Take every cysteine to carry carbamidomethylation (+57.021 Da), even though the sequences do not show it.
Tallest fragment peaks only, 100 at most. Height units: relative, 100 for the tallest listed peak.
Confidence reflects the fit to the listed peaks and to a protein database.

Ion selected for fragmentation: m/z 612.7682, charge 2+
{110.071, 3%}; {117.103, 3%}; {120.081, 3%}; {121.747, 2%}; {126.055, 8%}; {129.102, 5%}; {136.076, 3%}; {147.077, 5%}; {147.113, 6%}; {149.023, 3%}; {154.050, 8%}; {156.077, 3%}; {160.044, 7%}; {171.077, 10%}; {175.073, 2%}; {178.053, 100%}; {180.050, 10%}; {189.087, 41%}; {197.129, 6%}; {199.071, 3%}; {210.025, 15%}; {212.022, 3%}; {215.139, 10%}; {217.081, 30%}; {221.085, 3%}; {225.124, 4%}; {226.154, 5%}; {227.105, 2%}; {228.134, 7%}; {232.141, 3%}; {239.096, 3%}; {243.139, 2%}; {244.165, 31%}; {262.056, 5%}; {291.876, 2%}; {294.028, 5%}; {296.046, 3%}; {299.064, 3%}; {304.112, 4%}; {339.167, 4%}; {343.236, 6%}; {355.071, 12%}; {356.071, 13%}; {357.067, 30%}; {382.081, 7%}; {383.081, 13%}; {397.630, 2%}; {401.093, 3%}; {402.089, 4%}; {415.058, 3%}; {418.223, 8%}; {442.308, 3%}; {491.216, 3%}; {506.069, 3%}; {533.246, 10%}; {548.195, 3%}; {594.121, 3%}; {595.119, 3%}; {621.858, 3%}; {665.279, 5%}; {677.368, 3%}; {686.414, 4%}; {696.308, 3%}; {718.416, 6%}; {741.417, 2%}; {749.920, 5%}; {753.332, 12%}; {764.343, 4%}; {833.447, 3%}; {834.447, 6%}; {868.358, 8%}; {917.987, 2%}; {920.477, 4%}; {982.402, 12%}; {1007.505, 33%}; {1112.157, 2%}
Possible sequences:
#1 ELNDGYDWGR, fairly confident
Modifications: none | Elemental formula: C53H73N15O19 | Calculated mass: 1223.5207 Da | Precursor error: +0.9 ppm | Bonds covered: 7 of 9 | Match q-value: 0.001 | Protein: Large subunit GTPase 1 homolog (LSG1, Q9H089) | Residues: 38-47 | Termini: one end was not made by the enzyme | Stretches of unproven order: E1-L2, G9-R10
Labelled peaks:
- imm(Y), 136.08
- a2, 215.14
- b2-H2O, 225.12
- y2, 232.14
- b3-H2O, 339.17
- y3, 418.22
- y4, 533.25
- y5, 696.31
- y6, 753.33
- y7, 868.36
- y8, 982.40

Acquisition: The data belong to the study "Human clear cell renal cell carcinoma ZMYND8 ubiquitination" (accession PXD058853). Biological source: Homo sapiens. Proteins were cut into peptides with trypsin. The mass spectrometer used for acquisition was LTQ Orbitrap Elite. Peaks come from MaxQuant's processed lists, in which most multiply charged fragments are given as 1+.